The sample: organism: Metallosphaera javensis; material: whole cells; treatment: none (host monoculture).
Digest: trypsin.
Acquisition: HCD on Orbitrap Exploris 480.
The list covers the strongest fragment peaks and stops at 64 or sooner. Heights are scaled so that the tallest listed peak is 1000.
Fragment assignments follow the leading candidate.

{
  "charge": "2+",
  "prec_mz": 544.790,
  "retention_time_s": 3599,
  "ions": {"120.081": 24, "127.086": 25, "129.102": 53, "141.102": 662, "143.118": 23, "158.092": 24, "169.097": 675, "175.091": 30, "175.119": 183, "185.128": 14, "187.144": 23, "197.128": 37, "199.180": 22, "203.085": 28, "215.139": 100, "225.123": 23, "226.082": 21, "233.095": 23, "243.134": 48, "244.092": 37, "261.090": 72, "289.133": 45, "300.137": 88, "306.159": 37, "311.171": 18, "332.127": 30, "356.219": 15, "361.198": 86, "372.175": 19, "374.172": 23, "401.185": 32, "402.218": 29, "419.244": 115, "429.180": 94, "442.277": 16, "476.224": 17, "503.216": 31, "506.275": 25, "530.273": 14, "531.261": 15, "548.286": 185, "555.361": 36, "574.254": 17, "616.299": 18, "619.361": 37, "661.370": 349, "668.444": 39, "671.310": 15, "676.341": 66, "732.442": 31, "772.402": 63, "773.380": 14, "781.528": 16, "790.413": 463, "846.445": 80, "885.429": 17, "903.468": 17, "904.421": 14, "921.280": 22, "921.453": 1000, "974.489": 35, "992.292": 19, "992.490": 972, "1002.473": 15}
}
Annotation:
m/z 175.12: y1
m/z 361.20: y2
m/z 476.22: y3
m/z 676.34: y5
m/z 846.45: y7
m/z 243.13: b2
m/z 158.09: y1-NH3
m/z 772.40: y6-NH3
m/z 225.12: b2-H2O
m/z 215.14: a2
ID: EIGLSIDWR (confidence 0.90)
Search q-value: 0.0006
Order not fixed by the main ion series: E1-I2, G3-L4, S5-I6